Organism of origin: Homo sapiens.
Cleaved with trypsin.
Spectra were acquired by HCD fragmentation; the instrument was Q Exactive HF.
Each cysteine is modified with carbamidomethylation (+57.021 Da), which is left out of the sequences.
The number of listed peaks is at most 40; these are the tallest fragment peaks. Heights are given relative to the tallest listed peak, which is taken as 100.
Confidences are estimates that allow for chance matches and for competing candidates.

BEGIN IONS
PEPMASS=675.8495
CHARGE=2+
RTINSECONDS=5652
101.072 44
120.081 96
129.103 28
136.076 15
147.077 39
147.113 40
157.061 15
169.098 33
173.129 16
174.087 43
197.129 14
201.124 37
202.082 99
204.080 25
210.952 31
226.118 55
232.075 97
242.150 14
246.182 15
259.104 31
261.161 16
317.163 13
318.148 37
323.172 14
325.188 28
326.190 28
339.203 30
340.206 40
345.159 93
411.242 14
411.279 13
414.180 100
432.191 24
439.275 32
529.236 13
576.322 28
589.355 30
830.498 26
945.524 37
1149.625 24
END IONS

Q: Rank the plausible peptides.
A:
* NSGFDLQETLVK (99%)

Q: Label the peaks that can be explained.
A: {"y1": 147.113, "y2": 246.182, "y5": 589.355, "y7": 830.498, "y8": 945.524, "y10": 1149.625, "b2": 202.082, "b3": 259.104, "y1-H2O": 129.103, "a2": 174.087, "imm(Q)": 101.072, "imm(F)": 120.081}

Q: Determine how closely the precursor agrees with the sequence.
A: The m/z calculates to 675.8486, so the error is +1.3 ppm.

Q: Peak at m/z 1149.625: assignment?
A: The signal at m/z 1149.625 is annotated y10: the last 10 residues (GFDLQETLVK), charge 1+.

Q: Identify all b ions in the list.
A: b2 and b3.

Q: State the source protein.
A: T-complex protein 1 subunit zeta (CCT6A, P40227), residues 454 to 465.